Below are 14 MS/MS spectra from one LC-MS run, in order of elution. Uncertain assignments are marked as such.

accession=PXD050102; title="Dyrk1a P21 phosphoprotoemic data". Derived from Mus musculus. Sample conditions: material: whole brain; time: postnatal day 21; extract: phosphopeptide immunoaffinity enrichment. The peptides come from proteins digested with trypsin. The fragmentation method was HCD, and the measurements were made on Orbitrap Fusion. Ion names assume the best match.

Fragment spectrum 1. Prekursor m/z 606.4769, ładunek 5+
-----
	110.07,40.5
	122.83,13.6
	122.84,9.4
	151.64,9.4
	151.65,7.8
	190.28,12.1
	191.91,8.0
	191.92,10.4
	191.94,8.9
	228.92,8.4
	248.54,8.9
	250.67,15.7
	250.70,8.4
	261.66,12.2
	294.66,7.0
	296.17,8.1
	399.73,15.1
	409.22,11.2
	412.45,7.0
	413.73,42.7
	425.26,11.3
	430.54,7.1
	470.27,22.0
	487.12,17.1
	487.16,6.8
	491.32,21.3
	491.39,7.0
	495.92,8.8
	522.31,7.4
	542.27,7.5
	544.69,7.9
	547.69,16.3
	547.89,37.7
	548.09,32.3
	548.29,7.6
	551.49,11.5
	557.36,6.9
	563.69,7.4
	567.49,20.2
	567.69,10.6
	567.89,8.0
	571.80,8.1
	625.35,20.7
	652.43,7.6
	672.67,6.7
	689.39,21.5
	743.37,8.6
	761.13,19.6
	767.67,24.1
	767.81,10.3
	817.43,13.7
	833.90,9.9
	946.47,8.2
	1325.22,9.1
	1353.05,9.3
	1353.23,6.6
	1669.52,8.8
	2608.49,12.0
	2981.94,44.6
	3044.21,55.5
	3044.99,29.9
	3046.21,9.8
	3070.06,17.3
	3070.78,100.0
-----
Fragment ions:
ion	m/z
y3	425.26
y4	522.31
y4++	261.66
b3	689.39
b4++	413.73
b5++	470.27
y5-H3PO4++	296.17
y7-H3PO4	817.43
y7-H3PO4++	409.22
y8-H3PO4	946.47
y9-H3PO4++	542.27
b8-H3PO4++	625.35
imm. H	110.07
Hits:
1. [TMTpro]-QQQHLLQS[Phospho]PVS[Phospho]HHEPES[Phospho]PHLR: good, 95%
Chemical formula: C115[13C]7H194N37[15N]2O45P3
Monoisotopic mass: 3027.3479 Da
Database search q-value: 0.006
Residues whose order the peaks leave open: Q1-Q3, L6-S17, H19-R21

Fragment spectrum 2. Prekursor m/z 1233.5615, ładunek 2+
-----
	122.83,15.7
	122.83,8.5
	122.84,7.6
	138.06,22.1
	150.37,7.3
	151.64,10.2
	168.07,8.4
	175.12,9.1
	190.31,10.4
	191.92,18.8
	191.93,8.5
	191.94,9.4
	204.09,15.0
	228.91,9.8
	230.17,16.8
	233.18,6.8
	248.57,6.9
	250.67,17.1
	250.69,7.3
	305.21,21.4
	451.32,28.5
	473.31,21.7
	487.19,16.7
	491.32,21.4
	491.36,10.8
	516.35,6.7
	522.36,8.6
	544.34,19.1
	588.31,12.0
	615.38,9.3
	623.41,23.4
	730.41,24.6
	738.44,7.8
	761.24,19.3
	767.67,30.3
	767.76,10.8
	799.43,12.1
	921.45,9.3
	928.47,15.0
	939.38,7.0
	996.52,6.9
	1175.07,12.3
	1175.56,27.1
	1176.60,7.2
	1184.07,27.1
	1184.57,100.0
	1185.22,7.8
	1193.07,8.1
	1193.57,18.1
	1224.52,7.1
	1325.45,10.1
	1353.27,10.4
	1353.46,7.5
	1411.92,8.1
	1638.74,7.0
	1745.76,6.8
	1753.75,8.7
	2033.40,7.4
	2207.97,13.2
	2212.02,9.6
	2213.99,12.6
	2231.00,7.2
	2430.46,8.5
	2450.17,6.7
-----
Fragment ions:
ion	m/z
y1	451.32
y2	522.36
y3	623.41
y4	738.44
y6	996.52
b2	473.31
b3	544.34
b4	615.38
b5	730.41
y12-H3PO4	1638.74
y13-H3PO4	1753.75
b6-H3PO4	799.43
b7-H3PO4	928.47
a3	516.35
parent-H3PO4++	1184.57
tag ion	305.21
Hits:
1. [TMTpro]-PAAADS[Phospho]EGEEEEEDTAK[TMTpro]: firm, 99%
Chemical formula: C86[13C]14H159N20[15N]4O45P
Monoisotopic mass: 2465.0980 Da
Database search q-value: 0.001
Residues whose order the peaks leave open: P1-A2, S6-E11

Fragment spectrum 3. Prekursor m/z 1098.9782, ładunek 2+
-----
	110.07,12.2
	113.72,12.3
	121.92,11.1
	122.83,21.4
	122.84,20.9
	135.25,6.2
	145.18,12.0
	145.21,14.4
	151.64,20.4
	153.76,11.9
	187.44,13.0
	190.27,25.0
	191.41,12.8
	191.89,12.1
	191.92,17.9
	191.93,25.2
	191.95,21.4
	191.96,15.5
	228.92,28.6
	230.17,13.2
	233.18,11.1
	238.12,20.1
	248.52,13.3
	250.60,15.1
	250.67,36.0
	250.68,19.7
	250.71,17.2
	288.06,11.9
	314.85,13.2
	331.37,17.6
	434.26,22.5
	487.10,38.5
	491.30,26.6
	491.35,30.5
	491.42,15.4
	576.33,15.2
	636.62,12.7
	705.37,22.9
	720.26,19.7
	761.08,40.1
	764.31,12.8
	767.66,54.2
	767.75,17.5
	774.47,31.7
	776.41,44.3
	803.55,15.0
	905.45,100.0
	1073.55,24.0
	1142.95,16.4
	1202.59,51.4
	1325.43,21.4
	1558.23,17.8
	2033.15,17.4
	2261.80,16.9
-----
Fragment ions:
ion	m/z
b1	434.26
b3	576.33
b4	705.37
b5	776.41
b6	905.45
b8	1073.55
b9	1202.59
Hits:
1. [TMTpro]-EAAEAEPAEPSS[Phospho]PAAEAEG: fair, 70%
2. [TMTpro]-EAAEAEPAEPS[Phospho]SPAAEAEG: speculative, 15%

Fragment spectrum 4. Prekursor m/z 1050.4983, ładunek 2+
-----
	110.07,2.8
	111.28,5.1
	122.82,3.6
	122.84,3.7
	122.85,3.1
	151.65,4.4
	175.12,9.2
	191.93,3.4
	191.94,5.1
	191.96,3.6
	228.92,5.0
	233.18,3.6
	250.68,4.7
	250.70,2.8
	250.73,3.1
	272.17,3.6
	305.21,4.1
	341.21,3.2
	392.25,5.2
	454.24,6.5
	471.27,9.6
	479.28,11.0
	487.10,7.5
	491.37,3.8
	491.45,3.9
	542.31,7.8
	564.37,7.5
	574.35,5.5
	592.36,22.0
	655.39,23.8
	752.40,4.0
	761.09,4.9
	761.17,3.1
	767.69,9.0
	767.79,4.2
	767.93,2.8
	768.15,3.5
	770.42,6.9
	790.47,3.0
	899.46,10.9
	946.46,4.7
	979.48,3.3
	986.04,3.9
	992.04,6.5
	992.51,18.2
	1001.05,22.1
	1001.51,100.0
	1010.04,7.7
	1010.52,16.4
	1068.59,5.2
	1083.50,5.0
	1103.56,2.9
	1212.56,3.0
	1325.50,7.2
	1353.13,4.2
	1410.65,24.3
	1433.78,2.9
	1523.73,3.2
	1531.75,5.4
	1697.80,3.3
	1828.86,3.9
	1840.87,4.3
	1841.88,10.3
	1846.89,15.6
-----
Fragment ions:
ion	m/z
y1	175.12
y4	471.27
y5	542.31
y6	655.39
y7	770.42
y8	899.46
b1	392.25
b2	479.28
b3	592.36
b5	790.47
y4-NH3	454.24
y10-H3PO4	1083.50
y11-H3PO4	1212.56
y13-H3PO4	1410.65
y14-H3PO4	1523.73
b3-H2O	574.35
b8-H3PO4	1103.56
b12-H3PO4	1531.75
a3	564.37
parent-H3PO4++	1001.51
tag ion	305.21
Hits:
1. [TMTpro]-SSLPTES[Phospho]DEDIAPAQR: firm, 98%
Chemical formula: C78[13C]7H140N21[15N]2O36P
Monoisotopic mass: 2098.9744 Da
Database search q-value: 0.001
Residues whose order the peaks leave open: P4-T5, E6-D8, P13-Q15

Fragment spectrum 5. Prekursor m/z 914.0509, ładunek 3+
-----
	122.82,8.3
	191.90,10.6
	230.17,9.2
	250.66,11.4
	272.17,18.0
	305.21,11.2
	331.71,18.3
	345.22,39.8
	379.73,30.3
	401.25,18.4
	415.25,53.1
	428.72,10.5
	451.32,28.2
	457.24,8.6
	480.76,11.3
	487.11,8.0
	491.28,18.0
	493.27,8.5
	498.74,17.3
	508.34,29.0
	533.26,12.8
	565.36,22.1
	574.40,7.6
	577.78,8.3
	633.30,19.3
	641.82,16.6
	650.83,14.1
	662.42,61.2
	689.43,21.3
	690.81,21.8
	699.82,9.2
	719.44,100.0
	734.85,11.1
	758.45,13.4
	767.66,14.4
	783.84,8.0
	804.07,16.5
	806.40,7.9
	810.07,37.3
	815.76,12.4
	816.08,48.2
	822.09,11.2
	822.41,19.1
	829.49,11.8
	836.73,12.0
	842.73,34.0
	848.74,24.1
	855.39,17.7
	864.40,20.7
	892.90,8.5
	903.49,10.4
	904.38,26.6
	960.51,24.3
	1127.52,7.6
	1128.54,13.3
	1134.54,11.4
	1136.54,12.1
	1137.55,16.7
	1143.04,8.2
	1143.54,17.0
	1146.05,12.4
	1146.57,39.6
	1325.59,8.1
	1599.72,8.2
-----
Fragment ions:
ion	m/z
y1	451.32
y2	508.34
y3	565.36
y4	662.42
y4++	331.71
y5	719.44
b2	574.40
b3	689.43
b3++	345.22
b4++	428.72
y7-H3PO4	903.49
y8-H3PO4	960.51
y8-H3PO4++	480.76
y10-H3PO4	1146.57
b4-H3PO4	758.45
b4-H3PO4++	379.73
b5-H3PO4	829.49
b5-H3PO4++	415.25
b6-H3PO4++	498.74
b8-H3PO4++	577.78
b10-H3PO4++	699.82
tag ion	305.21
Hits:
1. [TMTpro]-LRDS[Phospho]AS[Phospho]SAEDGEGS[Phospho]DGPGGK[TMTpro]: good, 95%
2. [TMTpro]-LRDS[Phospho]ASS[Phospho]AEDGEGS[Phospho]DGPGGK[TMTpro]: speculative, 5%
Chemical formula: C89[13C]14H171N26[15N]4O50P3
Monoisotopic mass: 2739.1324 Da
Residues whose order the peaks leave open: L1-R2, A5-D15

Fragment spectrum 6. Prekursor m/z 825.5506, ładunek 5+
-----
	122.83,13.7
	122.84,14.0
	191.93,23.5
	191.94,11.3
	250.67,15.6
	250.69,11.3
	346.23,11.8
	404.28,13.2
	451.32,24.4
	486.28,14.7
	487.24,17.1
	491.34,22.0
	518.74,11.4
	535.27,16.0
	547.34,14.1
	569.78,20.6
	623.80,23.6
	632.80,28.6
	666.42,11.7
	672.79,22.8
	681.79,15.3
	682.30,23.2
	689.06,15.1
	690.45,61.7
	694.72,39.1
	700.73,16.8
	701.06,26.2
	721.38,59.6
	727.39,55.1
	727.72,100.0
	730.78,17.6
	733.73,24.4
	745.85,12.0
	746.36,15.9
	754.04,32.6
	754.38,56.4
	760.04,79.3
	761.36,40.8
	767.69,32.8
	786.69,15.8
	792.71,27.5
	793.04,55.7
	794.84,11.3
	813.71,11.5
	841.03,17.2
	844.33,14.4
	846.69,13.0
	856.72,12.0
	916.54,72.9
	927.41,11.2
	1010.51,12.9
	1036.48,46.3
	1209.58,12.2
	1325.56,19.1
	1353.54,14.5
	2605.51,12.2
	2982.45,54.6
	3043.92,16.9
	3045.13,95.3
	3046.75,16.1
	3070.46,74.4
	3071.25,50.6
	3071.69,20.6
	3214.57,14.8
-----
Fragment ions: no assignments
Hits: unidentified

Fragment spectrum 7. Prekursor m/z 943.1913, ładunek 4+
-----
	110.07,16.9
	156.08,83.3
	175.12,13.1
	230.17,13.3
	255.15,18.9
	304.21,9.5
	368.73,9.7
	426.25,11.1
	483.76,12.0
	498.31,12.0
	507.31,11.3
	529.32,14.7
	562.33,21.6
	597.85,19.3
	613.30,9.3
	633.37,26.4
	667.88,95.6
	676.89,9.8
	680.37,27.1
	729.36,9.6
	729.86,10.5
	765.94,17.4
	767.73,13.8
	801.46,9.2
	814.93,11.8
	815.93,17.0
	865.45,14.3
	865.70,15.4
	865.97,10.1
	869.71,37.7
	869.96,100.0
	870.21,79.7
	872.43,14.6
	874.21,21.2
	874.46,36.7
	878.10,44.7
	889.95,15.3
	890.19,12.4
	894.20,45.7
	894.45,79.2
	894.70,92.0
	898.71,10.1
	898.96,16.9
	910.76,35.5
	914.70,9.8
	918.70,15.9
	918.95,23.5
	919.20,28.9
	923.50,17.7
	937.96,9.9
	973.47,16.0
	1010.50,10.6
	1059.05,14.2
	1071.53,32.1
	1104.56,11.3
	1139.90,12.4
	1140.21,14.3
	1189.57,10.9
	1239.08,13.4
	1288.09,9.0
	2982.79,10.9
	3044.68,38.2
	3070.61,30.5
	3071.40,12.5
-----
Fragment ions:
ion	m/z
y1	175.12
y2++	304.21
y3++	368.73
y4++	426.25
y5++	483.76
b3++	498.31
b4++	562.33
b5++	597.85
b6++	633.37
b9++	814.93
y10-H3PO4++	729.36
b7-H3PO4++	667.88
b9-H3PO4++	765.94
b10-H3PO4++	801.46
b12-H3PO4++	923.50
b15-H3PO4++	1059.05
parent-H3PO4++++	918.70
y10-H3PO4++ isotope	729.86
parent-H3PO4++++ isotope	918.95
parent-H3PO4++++ 2nd isotope	919.20
Hits:
1. [TMTpro]-K[TMTpro]EEQAAS[Phospho]PVAEDVGDVGVS[Phospho]S[Phospho]DDEK[TMTpro]R: firm, 98%
Chemical formula: C130[13C]21H251N34[15N]6O64P3
Monoisotopic mass: 3768.7355 Da
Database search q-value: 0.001
Residues whose order the peaks leave open: K1-E3, S7-V9, A10-S20

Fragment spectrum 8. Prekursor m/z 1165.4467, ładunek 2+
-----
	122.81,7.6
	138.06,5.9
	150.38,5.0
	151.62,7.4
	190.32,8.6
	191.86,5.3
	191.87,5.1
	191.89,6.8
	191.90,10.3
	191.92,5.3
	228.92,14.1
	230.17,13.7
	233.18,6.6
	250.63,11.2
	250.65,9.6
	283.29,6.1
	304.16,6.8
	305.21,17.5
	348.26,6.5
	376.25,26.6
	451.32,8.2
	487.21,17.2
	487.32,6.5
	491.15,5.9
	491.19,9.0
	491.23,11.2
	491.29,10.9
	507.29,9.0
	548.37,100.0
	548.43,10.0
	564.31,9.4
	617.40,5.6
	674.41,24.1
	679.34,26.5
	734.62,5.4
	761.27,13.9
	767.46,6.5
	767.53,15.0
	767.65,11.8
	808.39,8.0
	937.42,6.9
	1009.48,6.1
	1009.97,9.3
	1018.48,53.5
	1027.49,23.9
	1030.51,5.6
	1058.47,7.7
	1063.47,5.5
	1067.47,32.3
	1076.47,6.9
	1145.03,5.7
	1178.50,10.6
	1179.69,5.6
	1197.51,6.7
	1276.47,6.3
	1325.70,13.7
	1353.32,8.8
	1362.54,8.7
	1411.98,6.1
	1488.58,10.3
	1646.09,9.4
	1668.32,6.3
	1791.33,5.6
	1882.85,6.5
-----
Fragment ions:
ion	m/z
y1	451.32
y2	548.37
b1	376.25
b2	507.29
b3	564.31
b4	679.34
b5	808.39
b6	937.42
b9	1276.47
y3-H3PO4	617.40
y4-H3PO4	674.41
b8-H3PO4	1063.47
b9-H3PO4	1178.50
a1	348.26
tag ion	305.21
Hits:
1. [TMTpro]-AMGDEES[Phospho]GDS[Phospho]DGS[Phospho]PK[TMTpro]: firm, 98%
Chemical formula: C72[13C]14H141N18[15N]4O44P3S
Monoisotopic mass: 2328.8757 Da
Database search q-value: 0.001
Residues whose order the peaks leave open: S7-D9, S10-S13

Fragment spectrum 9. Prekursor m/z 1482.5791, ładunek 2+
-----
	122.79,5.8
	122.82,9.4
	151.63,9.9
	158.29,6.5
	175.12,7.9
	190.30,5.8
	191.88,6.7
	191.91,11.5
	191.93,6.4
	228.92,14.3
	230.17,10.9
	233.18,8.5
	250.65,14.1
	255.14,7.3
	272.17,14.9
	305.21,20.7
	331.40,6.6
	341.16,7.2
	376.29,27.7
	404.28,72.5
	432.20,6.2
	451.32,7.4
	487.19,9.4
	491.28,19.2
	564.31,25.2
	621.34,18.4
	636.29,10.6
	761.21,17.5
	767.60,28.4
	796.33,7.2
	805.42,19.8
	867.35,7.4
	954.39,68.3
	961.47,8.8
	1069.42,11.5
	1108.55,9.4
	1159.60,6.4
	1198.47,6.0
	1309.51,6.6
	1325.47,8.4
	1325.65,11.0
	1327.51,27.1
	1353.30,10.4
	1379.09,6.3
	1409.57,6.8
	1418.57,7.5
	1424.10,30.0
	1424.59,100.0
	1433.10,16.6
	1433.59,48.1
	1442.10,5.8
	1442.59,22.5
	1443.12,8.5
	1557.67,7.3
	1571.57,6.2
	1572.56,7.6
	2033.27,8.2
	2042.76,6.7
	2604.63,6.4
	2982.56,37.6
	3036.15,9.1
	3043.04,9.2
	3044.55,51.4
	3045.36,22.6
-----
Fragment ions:
ion	m/z
y1	175.12
y2	272.17
y3	432.20
y5	636.29
y6	796.33
y7	867.35
y8	954.39
y9	1069.42
y10	1198.47
y11	1327.51
y13	1571.57
b1	404.28
b2	564.31
b3	621.34
b5	805.42
y2-NH3	255.14
y11-H2O	1309.51
b7-H3PO4	961.47
b8-H3PO4	1108.55
a1	376.29
parent-H3PO4++	1433.10
tag ion	305.21
parent-H3PO4++ isotope	1433.59
y13 isotope	1572.56
Hits:
1. [TMTpro]-VC[Carbamidomethyl]GPSS[Phospho]SFGEEDEEDSAC[Carbamidomethyl]GFC[Carbamidomethyl]PR selected as M+1: tentative, 60%
2. [TMTpro]-VC[Carbamidomethyl]GPSSS[Phospho]FGEEDEEDSAC[Carbamidomethyl]GFC[Carbamidomethyl]PR selected as M+1: speculative, 35%

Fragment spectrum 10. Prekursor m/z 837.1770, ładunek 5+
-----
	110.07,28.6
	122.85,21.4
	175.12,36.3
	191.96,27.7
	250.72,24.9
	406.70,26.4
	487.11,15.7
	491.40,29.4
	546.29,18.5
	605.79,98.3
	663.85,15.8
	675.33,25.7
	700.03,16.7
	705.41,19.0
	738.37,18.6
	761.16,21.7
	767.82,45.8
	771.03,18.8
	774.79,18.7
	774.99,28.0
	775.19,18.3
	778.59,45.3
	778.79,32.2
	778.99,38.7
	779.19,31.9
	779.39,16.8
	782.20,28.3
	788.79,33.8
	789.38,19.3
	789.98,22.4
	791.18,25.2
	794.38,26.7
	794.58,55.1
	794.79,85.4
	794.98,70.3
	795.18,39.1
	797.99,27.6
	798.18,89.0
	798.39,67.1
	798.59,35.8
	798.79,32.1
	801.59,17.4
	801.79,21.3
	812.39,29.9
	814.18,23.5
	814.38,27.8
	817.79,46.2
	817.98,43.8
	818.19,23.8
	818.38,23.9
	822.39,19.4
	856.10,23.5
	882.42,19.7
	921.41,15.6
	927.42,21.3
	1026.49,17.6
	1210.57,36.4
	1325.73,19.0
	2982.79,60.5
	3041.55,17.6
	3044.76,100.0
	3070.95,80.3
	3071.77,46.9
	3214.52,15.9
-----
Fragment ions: no assignments
Hits: unidentified

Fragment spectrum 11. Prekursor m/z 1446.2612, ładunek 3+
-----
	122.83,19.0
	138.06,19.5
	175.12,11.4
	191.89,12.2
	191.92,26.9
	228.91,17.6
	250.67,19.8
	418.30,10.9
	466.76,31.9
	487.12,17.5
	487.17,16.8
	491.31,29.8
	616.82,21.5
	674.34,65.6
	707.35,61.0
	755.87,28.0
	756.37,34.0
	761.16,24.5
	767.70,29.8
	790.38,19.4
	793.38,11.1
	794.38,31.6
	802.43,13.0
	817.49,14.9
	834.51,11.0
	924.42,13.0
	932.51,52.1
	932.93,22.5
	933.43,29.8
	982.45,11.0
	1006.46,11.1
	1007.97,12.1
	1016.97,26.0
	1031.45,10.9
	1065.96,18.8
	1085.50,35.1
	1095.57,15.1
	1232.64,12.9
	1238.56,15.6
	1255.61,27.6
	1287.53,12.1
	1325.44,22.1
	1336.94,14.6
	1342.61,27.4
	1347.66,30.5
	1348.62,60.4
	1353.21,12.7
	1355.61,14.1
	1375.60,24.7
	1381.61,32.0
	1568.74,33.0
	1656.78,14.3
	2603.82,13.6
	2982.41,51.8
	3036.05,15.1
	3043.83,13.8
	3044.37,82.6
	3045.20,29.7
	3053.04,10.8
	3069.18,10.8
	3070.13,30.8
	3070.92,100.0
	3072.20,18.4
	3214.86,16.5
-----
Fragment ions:
ion	m/z
y1	175.12
y6	707.35
y7	794.38
y10	1085.50
y12	1255.61
y15	1568.74
b1	418.30
b4	817.49
b5	932.51
b5++	466.76
b6	1095.57
b7	1232.64
b7++	616.82
b8	1347.66
b8++	674.34
b9++	755.87
y8-NH3	924.42
b10-H3PO4++	790.38
b14-H3PO4++	1031.45
b9++ isotope	756.37
Hits:
1. [TMTpro]-LRNEDYHDYS[Phospho]S[Phospho]TDVSPEES[Phospho]PSEGLGSFSPGSYQR: speculative, 30%
2. [TMTpro]-LRNEDYHDYS[Phospho]ST[Phospho]DVSPEES[Phospho]PSEGLGSFSPGSYQR: speculative, 30%
3. [TMTpro]-LRNEDYHDYS[Phospho]S[Phospho]TDVS[Phospho]PEESPSEGLGSFSPGSYQR: speculative, 15%
4. [TMTpro]-LRNEDYHDYS[Phospho]ST[Phospho]DVS[Phospho]PEESPSEGLGSFSPGSYQR: speculative, 10%

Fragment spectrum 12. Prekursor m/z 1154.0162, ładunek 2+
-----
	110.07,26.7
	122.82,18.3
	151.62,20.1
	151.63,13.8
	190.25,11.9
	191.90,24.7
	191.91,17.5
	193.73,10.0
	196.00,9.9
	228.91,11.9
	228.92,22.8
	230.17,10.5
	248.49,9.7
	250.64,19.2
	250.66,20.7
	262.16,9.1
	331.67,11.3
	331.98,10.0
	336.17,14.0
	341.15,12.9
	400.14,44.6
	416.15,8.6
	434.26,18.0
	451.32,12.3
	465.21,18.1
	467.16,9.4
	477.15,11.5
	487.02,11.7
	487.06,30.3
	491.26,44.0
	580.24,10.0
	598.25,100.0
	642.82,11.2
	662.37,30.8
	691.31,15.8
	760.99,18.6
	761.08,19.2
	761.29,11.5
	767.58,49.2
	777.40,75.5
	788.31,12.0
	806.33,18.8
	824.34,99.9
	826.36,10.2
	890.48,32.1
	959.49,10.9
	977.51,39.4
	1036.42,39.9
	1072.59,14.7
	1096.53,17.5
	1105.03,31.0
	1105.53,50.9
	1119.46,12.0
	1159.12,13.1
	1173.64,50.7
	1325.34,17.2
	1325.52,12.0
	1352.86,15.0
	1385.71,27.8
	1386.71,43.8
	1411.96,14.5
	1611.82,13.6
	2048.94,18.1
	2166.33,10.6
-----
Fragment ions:
ion	m/z
y3	400.14
y5	598.25
y7	824.34
y9	1036.42
b1	434.26
b3	662.37
b4	777.40
b5	890.48
b6	977.51
y5-H2O	580.24
y7-H2O	806.33
y10-H3PO4	1119.46
b7-H2O	1072.59
b8-H3PO4	1173.64
b10-H3PO4	1385.71
b12-H3PO4	1611.82
parent-H3PO4++	1105.03
internal-PTH	336.17
internal-EPTH	465.21
imm. H	110.07
parent-H3PO4++ isotope	1105.53
b10-H3PO4 isotope	1386.71
Hits:
1. [TMTpro]-ELDDISLT[Phospho]PDPEPTHED: firm, 99%
Chemical formula: C89[13C]7H149N20[15N]2O41P
Monoisotopic mass: 2306.0164 Da
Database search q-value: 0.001
Residues whose order the peaks leave open: L2-D3, L7-T8, P9-D10, P11-E12, P13-T14, H15-D17

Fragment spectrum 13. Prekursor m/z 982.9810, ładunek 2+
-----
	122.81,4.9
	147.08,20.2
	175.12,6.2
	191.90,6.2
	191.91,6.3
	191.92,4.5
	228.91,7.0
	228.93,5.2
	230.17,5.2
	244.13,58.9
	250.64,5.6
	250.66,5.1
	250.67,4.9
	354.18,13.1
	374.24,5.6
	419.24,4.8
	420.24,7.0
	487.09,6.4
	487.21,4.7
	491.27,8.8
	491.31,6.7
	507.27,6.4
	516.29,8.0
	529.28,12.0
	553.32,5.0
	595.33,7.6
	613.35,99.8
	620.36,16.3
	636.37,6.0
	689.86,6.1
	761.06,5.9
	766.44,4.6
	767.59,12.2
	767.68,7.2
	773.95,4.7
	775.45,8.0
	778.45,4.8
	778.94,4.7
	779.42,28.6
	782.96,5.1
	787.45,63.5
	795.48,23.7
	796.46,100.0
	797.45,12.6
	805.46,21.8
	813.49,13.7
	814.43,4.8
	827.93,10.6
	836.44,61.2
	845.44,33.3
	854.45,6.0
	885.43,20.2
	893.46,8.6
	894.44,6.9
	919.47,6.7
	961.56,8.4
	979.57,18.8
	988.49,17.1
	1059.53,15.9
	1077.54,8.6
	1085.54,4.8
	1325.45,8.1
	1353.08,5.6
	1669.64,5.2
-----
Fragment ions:
ion	m/z
y1	147.08
y2	244.13
b1	420.24
b2	507.27
b3	620.36
b6	919.47
y3-H2O	354.18
b7-H3PO4	988.49
b8-H3PO4	1085.54
Hits:
1. [TMTpro]-DSLPSDS[Phospho]PPITVQPQ: fair, 75%

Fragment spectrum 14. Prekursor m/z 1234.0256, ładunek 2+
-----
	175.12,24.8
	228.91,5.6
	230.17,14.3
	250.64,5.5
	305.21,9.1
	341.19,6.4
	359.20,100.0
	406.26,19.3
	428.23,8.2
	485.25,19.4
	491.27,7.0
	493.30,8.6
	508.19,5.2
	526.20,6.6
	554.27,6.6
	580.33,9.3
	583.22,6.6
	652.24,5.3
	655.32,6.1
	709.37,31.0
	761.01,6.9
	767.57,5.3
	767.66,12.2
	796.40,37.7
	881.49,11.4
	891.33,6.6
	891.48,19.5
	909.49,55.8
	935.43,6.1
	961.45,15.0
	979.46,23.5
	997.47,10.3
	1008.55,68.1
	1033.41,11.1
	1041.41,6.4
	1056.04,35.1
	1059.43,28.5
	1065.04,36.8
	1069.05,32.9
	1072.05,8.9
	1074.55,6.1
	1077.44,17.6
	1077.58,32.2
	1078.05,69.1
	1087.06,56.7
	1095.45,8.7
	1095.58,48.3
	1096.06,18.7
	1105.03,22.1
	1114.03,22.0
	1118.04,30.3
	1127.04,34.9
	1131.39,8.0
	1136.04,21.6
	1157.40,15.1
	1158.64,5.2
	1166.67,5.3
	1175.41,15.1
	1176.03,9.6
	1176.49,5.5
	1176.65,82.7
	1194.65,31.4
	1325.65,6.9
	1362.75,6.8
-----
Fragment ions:
ion	m/z
y1	175.12
y3	359.20
y4	526.20
y5	583.22
b1	406.26
b2	493.30
b3	580.33
b4	709.37
b5	796.40
b6	909.49
b7	1008.55
b8	1095.58
b9	1194.65
b11	1362.75
y3-H2O	341.19
y4-H3PO4	428.23
y4-H2O	508.19
y5-H3PO4	485.25
y6-H3PO4	652.24
y11-H3PO4	1175.41
b6-H2O	891.48
b8-H2O	1077.58
b9-H2O	1176.65
a6	881.49
a9	1166.67
tag ion	305.21
Hits:
1. [TMTpro]-TSSESIVSVPASS[Phospho]TS[Phospho]GS[Phospho]PSR: tentative, 40%
2. [TMTpro]-TSSESIVSVPAS[Phospho]STS[Phospho]GS[Phospho]PSR: speculative, 35%
3. [TMTpro]-TSSESIVSVPASST[Phospho]S[Phospho]GS[Phospho]PSR: speculative, 20%